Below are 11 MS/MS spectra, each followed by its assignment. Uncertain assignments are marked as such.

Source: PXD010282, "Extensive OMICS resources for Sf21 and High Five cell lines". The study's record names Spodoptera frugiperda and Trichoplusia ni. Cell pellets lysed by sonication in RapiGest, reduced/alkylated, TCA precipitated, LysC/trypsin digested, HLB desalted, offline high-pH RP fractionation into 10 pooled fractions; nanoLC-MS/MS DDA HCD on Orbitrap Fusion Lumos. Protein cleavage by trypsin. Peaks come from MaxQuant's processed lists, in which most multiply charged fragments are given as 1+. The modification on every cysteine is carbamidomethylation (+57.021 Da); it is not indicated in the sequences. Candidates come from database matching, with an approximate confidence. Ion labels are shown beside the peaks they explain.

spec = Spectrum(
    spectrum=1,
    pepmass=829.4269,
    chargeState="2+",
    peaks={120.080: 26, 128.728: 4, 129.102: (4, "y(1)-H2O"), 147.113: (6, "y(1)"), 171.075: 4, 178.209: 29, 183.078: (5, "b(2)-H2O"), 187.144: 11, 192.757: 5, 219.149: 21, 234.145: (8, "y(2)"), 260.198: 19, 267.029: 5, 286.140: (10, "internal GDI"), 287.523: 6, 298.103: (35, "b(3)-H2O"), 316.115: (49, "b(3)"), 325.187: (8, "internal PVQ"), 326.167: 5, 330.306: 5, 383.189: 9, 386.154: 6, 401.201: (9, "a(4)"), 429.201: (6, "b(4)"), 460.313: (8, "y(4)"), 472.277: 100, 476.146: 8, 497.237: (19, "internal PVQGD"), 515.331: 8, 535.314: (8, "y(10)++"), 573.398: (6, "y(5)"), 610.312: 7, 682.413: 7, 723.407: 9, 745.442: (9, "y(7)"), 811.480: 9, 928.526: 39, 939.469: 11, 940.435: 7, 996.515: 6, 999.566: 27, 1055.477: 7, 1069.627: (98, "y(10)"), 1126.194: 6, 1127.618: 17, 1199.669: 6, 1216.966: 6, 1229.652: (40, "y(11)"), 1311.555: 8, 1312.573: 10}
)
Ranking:
  EADICPVQGDILISK	0.99
Measured neutral mass: 1656.839 Da

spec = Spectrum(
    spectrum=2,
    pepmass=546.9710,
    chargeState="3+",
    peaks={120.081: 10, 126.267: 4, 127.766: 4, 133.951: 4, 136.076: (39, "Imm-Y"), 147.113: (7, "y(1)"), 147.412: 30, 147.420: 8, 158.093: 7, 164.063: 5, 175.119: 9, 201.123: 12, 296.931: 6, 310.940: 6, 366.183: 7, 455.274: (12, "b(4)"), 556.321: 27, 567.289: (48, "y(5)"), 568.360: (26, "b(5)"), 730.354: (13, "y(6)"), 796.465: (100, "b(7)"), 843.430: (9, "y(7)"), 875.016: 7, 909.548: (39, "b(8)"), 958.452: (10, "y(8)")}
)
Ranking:
  RVQALLDIYPEGHK	0.99
Measured neutral mass: 1637.891 Da

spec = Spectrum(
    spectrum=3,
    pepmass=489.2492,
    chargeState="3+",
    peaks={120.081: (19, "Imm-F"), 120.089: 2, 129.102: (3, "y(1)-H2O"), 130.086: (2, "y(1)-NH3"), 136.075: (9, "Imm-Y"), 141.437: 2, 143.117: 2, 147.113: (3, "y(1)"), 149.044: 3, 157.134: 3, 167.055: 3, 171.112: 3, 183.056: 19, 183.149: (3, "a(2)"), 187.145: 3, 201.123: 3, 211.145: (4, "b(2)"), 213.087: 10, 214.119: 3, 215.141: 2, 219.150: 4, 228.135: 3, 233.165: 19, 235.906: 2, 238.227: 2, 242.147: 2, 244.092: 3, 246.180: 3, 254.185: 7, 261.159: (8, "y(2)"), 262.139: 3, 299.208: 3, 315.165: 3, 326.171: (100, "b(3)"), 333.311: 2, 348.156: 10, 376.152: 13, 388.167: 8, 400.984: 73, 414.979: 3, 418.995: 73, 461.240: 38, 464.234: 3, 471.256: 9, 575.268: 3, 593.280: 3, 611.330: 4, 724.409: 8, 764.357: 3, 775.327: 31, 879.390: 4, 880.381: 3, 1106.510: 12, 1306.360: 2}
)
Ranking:
  LPDDYQNVFLNK	0.80
Measured neutral mass: 1464.726 Da

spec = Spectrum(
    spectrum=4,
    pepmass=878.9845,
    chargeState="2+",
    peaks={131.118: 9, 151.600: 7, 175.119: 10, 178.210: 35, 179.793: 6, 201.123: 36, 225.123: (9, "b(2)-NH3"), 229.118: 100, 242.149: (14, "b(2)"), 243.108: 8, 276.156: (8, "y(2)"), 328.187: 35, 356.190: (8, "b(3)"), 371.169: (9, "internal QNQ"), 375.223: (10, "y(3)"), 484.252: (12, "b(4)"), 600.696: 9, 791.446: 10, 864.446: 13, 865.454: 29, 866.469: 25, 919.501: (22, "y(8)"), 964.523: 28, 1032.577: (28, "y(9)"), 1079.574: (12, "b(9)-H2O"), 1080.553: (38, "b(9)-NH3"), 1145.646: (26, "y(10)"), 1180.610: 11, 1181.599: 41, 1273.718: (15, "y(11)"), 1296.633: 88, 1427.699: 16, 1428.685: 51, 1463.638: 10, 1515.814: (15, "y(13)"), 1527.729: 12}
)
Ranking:
  IQNQQLLQMATLVEK	0.99
Measured neutral mass: 1755.954 Da

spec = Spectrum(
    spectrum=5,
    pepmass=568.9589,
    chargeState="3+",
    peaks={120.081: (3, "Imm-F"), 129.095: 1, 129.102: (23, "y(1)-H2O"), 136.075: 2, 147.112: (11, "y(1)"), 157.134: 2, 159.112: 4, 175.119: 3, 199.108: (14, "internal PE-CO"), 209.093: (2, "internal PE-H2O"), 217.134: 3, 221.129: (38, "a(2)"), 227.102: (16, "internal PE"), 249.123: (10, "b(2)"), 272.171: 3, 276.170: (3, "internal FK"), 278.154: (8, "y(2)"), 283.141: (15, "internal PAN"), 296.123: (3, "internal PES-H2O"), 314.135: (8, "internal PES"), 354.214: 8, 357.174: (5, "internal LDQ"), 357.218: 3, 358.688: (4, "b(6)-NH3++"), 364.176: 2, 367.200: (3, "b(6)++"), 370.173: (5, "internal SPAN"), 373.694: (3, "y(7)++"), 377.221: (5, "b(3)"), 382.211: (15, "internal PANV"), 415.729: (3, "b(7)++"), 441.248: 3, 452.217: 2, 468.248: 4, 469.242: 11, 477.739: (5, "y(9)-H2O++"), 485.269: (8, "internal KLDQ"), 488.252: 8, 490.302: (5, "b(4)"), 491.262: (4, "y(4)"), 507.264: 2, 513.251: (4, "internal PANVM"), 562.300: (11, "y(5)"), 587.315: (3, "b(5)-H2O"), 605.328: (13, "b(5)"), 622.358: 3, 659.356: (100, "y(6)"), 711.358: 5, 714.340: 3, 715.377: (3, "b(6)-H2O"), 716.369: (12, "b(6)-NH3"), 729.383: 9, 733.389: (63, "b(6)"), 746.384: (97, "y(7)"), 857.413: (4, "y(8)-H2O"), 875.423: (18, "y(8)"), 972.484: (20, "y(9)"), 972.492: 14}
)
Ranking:
  TFKLDQPESPANVMK	0.99
Measured neutral mass: 1703.855 Da

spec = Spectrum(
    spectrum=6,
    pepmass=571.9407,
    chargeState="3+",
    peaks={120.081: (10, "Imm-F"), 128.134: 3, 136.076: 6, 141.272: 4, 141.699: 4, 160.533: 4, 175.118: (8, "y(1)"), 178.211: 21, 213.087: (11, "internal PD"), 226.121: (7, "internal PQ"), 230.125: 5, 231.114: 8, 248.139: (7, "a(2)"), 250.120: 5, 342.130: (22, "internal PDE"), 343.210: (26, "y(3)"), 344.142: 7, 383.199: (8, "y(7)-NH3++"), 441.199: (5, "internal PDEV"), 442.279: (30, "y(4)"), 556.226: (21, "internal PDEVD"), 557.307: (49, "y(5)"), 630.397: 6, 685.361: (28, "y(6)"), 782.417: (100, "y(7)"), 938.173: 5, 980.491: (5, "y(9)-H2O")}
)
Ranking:
  QFPDEVDTPQDVPAR	0.90
Measured neutral mass: 1712.800 Da

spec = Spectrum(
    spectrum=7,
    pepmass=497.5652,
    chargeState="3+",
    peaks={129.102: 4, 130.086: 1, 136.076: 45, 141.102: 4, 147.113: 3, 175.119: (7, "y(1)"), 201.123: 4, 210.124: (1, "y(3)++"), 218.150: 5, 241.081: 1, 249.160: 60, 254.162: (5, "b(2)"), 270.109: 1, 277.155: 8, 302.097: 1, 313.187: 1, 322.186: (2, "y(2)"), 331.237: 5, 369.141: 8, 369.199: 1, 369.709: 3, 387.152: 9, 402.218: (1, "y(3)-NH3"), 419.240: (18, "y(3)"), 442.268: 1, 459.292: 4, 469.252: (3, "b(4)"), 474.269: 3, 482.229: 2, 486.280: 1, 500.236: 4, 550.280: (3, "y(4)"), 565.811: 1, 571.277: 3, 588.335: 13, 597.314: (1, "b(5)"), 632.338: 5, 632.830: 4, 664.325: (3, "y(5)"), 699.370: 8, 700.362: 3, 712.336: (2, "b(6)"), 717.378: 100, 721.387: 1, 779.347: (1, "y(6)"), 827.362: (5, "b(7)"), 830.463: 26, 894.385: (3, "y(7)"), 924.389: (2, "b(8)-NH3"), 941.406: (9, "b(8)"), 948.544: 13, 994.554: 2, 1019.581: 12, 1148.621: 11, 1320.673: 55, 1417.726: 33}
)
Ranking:
  RPSQQDDNMPFR	0.90
Measured neutral mass: 1489.674 Da

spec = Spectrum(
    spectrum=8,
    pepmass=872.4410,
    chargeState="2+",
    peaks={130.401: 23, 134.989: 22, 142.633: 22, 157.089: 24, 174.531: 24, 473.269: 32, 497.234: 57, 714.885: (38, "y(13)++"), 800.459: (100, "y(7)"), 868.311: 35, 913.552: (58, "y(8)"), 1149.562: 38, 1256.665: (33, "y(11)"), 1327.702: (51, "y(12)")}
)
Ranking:
  EDATADDLIDVILANR	0.90
Measured neutral mass: 1742.867 Da

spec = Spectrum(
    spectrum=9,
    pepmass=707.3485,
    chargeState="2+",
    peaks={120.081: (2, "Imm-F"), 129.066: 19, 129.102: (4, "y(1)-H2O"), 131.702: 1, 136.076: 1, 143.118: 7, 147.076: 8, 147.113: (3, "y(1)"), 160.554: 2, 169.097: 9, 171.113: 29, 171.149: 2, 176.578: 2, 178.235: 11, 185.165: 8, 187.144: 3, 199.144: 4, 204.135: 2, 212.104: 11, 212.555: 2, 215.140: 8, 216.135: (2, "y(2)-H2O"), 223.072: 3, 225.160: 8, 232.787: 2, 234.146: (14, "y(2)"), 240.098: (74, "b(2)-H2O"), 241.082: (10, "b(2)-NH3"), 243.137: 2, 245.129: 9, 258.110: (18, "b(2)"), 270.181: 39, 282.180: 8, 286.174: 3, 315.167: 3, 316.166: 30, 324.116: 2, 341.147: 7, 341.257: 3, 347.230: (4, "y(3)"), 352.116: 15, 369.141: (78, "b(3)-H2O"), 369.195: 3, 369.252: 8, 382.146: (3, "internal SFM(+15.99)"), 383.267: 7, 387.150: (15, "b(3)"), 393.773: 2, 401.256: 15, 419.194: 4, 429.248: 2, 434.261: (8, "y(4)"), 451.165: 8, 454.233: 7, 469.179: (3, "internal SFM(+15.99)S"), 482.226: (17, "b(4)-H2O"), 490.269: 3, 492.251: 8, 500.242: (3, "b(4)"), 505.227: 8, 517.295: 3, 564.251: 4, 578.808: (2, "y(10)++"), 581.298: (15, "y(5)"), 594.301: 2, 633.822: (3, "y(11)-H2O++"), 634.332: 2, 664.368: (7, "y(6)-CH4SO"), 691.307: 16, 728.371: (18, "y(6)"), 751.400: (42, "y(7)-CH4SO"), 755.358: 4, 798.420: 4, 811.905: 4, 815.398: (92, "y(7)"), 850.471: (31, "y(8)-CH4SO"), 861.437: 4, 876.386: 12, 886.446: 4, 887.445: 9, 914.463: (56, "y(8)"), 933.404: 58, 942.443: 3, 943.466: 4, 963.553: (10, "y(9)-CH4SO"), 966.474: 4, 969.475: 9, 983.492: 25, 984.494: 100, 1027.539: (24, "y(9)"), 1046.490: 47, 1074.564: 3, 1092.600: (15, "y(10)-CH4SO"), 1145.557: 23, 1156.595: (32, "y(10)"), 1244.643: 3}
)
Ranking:
  EQELVSFM(+15.99)SISK	0.99
Measured neutral mass: 1412.682 Da

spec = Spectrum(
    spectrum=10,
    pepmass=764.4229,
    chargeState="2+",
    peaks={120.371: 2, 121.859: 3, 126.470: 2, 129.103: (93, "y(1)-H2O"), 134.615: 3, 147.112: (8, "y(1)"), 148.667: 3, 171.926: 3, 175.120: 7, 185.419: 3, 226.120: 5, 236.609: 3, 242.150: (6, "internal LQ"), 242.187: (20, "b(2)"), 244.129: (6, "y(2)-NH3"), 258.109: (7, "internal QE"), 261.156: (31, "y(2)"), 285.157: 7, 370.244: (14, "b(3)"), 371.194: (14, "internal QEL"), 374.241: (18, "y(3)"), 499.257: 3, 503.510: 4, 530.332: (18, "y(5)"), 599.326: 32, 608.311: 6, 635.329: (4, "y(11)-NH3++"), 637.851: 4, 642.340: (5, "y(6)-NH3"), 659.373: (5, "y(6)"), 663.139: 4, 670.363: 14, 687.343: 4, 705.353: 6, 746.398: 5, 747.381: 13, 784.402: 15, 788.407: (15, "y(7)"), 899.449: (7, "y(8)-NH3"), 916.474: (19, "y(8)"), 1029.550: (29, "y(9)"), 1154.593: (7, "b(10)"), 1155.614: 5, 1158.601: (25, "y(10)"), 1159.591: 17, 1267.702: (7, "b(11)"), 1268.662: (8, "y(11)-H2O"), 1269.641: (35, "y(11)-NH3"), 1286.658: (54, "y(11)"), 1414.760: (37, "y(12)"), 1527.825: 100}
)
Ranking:
  IKQELQEEGVLNK	0.99
Measured neutral mass: 1526.831 Da

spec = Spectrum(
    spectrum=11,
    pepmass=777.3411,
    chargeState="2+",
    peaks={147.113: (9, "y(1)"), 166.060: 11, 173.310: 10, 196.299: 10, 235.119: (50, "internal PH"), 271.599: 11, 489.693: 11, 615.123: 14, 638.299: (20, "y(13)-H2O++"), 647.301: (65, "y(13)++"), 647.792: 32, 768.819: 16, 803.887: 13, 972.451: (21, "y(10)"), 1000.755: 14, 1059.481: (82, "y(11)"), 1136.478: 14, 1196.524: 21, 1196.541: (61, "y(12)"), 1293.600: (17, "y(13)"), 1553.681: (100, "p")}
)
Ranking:
  (+42.01)-SMPHSSSSTTSSSTK	0.90
Measured neutral mass: 1552.668 Da